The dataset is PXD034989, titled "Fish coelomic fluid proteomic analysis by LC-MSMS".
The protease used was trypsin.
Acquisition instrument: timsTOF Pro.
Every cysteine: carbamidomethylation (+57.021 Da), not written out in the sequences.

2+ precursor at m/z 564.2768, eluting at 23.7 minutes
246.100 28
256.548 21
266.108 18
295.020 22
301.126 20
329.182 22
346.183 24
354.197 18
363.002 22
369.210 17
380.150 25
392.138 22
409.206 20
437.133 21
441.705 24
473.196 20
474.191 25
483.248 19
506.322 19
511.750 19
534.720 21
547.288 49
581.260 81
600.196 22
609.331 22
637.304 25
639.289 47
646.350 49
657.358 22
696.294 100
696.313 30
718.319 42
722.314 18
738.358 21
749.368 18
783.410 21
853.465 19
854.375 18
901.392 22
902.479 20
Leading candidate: DQTHVDWVK (high)
Mods: none | Error: -1.5 ppm | Backbone bonds with an ion: 4 of 8
What each peak is: 547.288 = y4, 646.350 = y5, 783.410 = y6, 581.260 = b5, 696.294 = b6